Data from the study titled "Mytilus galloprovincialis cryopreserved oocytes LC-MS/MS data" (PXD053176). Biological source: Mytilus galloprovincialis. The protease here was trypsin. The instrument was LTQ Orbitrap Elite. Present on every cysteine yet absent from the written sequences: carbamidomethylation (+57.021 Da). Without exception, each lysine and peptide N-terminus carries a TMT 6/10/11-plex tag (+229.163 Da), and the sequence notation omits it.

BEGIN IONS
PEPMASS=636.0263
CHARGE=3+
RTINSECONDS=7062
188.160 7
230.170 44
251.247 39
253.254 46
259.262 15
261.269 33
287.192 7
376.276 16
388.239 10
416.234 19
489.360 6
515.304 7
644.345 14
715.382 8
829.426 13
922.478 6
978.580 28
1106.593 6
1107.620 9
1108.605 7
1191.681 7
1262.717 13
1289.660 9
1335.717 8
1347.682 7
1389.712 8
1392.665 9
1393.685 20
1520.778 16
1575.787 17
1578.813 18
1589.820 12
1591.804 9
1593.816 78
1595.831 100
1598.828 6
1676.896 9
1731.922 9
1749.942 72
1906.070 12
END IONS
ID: GEVEANVPLEQIK plus a sodium ion in place of a proton (+21.982 Da), site not determined (90%)
Source protein: Uncharacterized protein (MGAL_10B055462, A0A8B6GZE3)
Position in protein: 398-410
Taxon: Mytilus galloprovincialis
Neutral mass: 1905.057 Da
What each peak is:
  230.17 whole tag
  287.19 b1
  376.28 y1
  388.24 a2
  416.23 b2
  489.36 y2
  515.30 b3
  644.35 b4
  715.38 b5
  829.43 b6
  978.58 y6
  1191.68 y8
  1262.72 y9
  1289.66 b10
  1906.07 precursor